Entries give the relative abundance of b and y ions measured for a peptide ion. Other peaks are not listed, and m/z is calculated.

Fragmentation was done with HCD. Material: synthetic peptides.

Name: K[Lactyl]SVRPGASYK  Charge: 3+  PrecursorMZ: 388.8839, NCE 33
147.113=82[y1] 310.176=19[y2] 439.248=13[y8^2+] 482.764=100[y9^2+] 525.267=7[y5]
543.325=15[b4] 622.320=38[y6] 697.399=12[b6] 768.436=14[b7] 855.468=27[b8]

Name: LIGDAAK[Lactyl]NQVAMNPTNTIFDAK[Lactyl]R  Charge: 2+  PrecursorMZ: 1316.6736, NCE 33
175.119=39[y1] 227.175=5[b2] 375.235=13[y2] 446.272=100[y3] 541.298=7[b6]
561.299=34[y4] 708.367=49[y5] 741.414=18[b7] 855.457=12[b8] 983.516=17[b9]
1082.584=18[b10] 1203.589=10[y21^2+]

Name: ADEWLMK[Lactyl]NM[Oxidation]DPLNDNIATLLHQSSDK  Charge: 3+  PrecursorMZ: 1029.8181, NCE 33
147.113=89[y1] 187.071=53[b2] 262.140=28[y2] 316.114=66[b3] 349.172=43[y3]
436.204=24[y4] 502.193=56[b4] 564.262=21[y5] 615.277=46[b5] 701.321=100[y6]
814.405=49[y7] 883.458=74[y16^2+] 927.489=39[y8] 940.971=18[y17^2+] 1028.537=63[y9]
1099.574=95[y10] 1171.568=32[y20^2+] 1212.658=18[y11] 1765.908=27[y16]

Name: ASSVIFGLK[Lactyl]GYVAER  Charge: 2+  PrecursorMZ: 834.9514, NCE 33
159.076=4[b2] 175.119=14[y1] 246.108=7[b3] 304.162=3[y2] 345.177=17[b4]
375.199=12[y3] 447.738=1[y7^2+] 458.261=4[b5] 474.267=8[y4] 504.280=2[y8^2+]
532.790=1[y9^2+] 598.322=1[b11^2+] 606.325=2[y10^2+] 637.330=6[y5] 694.352=44[y6]
775.435=1[b8] 894.468=35[y7] 1007.552=16[y8] 1064.573=93[y9] 1211.642=100[y10]
1324.726=40[y11] 1423.794=1[y12] 1510.826=2[y13]